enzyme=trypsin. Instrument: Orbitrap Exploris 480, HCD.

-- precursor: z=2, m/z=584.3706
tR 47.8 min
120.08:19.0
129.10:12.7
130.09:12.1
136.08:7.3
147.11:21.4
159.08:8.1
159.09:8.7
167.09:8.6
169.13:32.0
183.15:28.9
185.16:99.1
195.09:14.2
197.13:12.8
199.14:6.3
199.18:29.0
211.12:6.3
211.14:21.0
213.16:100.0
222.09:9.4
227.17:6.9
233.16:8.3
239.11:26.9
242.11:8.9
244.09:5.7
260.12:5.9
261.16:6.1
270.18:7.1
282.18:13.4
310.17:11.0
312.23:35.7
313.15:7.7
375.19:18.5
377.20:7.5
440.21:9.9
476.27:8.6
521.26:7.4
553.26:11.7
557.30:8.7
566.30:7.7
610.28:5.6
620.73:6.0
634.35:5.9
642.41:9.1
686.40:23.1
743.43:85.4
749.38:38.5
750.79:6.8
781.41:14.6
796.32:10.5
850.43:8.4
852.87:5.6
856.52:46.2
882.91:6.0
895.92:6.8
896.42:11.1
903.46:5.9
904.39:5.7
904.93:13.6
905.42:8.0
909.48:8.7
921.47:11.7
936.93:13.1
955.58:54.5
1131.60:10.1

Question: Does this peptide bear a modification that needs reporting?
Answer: No, nothing to report.

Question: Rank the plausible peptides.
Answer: LVVIGPLVETK (almost certain)

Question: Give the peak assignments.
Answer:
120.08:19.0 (?)
129.10:12.7 (y1-H2O)
130.09:12.1 (y1-NH3)
136.08:7.3 (?)
147.11:21.4 (y1)
159.08:8.1 (?)
159.09:8.7 (?)
167.09:8.6 (?)
169.13:32.0 (?)
183.15:28.9 (internal-PL-CO)
185.16:99.1 (a2)
195.09:14.2 (?)
197.13:12.8 (?)
199.14:6.3 (internal-VV)
199.18:29.0 (?)
211.12:6.3 (?)
211.14:21.0 (internal-PL)
213.16:100.0 (b2)
222.09:9.4 (?)
227.17:6.9 (?)
233.16:8.3 (?)
239.11:26.9 (?)
242.11:8.9 (?)
244.09:5.7 (?)
260.12:5.9 (?)
261.16:6.1 (?)
270.18:7.1 (internal-VIG)
282.18:13.4 (?)
310.17:11.0 (?)
312.23:35.7 (b3)
313.15:7.7 (?)
375.19:18.5 (?)
377.20:7.5 (y3)
440.21:9.9 (?)
476.27:8.6 (y4)
521.26:7.4 (?)
553.26:11.7 (?)
557.30:8.7 (?)
566.30:7.7 (?)
610.28:5.6 (?)
620.73:6.0 (?)
634.35:5.9 (?)
642.41:9.1 (?)
686.40:23.1 (y6)
743.43:85.4 (y7)
749.38:38.5 (?)
750.79:6.8 (?)
781.41:14.6 (?)
796.32:10.5 (?)
850.43:8.4 (?)
852.87:5.6 (?)
856.52:46.2 (y8)
882.91:6.0 (?)
895.92:6.8 (?)
896.42:11.1 (?)
903.46:5.9 (?)
904.39:5.7 (?)
904.93:13.6 (?)
905.42:8.0 (?)
909.48:8.7 (?)
921.47:11.7 (?)
936.93:13.1 (?)
955.58:54.5 (y9)
1131.60:10.1 (?)

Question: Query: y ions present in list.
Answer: y1, y3, y4, y6, y7, y8 and y9.